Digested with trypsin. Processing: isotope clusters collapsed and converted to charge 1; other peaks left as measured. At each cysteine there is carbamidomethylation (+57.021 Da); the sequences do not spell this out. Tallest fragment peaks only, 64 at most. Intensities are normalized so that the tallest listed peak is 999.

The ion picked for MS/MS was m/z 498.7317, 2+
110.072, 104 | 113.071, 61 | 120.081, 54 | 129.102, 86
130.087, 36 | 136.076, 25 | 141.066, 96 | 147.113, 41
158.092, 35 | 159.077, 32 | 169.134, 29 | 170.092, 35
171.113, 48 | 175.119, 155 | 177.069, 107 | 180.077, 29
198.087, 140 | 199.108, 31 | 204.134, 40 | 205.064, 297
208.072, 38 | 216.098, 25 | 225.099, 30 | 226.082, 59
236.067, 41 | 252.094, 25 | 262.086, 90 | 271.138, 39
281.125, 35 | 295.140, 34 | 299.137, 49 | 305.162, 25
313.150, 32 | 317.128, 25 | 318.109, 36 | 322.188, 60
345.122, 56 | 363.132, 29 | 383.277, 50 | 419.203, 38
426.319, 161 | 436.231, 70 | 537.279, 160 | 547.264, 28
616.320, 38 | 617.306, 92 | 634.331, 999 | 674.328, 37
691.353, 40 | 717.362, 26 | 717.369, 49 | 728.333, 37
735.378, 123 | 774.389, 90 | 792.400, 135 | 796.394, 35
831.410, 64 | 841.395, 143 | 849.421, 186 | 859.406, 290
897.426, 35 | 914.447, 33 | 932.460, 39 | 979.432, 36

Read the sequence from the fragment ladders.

The precursor at m/z 498.7317 with charge 2+ has a neutral mass of 995.449 Da.

For the y series, read from the C-terminus and start from water plus a proton (19.018):
y1 175.119: +156.101 = R
y2 322.188: +147.069 = F
y3 436.231: +114.043 = N
y4 537.279: +101.048 = T
y5 634.331: +97.052 = P
y6 735.378: +101.047 = T
y7 792.400: +57.022 = G
y8 849.421: +57.021 = G
Intact peptide (MH+) less the final y ion: 147.04 = M(+15.99)

b ions in order from the N-terminus, measured from a proton (1.007):
b2 205.064: +204.057 = a mass that would fit G + M(+15.99)
b3 262.086: +57.022 = G
b4 363.132: +101.046 = T

The spectrum is assigned to M[Oxidation]GGTPTNFR, calculated mass 995.449 Da.

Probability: 0.99
Peak annotations:
y1: 175.119
y2: 322.188
y3: 436.231
y4: 537.279
y5: 634.331
y6: 735.378
y7: 792.400
y8: 849.421
b2: 205.064
b3: 262.086
b4: 363.132
y1-NH3: 158.092
y2-NH3: 305.162
y3-NH3: 419.203
y5-H2O: 616.320
y5-NH3: 617.306
y6-H2O: 717.369
y7-H2O: 774.389
y8-H2O: 831.410
b2-CH4SO: 141.066
b3-CH4SO: 198.087
b4-CH4SO: 299.137
b4-H2O: 345.122
a2: 177.069
GT internal: 159.077
TP-CO internal: 171.113
TP internal: 199.108
TN internal: 216.098
PTN-H2O internal: 295.140
PTN internal: 313.150
imm. F: 120.081